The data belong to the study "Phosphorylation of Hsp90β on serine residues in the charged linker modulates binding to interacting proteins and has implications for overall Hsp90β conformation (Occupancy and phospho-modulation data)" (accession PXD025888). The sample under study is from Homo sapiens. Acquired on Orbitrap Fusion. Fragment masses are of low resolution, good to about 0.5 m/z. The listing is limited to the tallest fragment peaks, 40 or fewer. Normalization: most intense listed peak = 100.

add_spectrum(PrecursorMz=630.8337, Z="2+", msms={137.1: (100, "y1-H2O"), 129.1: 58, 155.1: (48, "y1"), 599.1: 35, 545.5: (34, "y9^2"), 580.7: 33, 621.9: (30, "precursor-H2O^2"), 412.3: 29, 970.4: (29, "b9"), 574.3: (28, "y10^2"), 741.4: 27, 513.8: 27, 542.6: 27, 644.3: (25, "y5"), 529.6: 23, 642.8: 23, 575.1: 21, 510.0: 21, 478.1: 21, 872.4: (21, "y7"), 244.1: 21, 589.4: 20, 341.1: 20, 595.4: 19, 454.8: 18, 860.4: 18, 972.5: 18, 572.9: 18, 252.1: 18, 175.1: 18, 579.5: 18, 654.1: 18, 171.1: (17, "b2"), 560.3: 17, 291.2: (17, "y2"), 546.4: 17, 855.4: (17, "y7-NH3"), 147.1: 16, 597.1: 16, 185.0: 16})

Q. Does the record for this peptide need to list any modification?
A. Yes. To report: oxidation on M4, a heavy SILAC label on K10 and a heavy SILAC label on K11.

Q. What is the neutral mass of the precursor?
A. Evaluating 2 × (m/z − 1.00728) gives 1259.653 Da.

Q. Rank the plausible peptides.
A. LGAM[+15.9949]DIDTHK[+8.0142]K[+8.0142]
Confidence: 0.99
Could also be: none in contention

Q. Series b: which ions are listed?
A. b2 and b9.

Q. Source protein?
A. WD repeat-containing protein 43 (WDR43, Q15061), residues 442 to 452.